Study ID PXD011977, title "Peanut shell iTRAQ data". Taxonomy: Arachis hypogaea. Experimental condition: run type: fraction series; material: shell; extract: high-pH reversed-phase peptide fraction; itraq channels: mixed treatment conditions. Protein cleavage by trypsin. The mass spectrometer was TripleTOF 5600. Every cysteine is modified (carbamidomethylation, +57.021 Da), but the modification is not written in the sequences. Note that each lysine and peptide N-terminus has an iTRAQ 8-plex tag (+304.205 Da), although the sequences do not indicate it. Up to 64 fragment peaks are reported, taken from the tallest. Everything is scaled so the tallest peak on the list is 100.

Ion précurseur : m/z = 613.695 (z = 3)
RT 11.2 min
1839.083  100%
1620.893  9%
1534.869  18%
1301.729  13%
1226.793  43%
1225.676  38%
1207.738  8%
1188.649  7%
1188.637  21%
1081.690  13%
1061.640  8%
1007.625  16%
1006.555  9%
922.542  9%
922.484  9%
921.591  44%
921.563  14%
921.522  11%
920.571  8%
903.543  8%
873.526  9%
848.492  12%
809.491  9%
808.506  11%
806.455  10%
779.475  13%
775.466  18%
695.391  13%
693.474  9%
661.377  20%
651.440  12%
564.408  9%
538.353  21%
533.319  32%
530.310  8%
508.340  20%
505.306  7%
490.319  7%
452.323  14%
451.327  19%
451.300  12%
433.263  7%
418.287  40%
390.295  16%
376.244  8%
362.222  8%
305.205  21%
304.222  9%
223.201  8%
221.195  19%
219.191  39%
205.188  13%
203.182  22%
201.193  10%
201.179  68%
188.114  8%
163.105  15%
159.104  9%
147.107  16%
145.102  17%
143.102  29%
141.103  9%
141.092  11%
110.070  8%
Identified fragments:
precursor 1839.083
y_7²⁺ 533.319
y_2 538.353
y_1 451.327
b_9 1301.729
y_3 651.440
b_5 873.526
b_7²⁺ 530.310
b_8 1188.649
Candidate: DRPTVVSELSK (confidence 0.90)
Chemical formula: C66[13C]14H139N21[15N]2O25 | Calculated mass: 1838.0723 Da | Observed mass: 1838.063 Da | Stretches of unproven order: D1-T4, V6-S7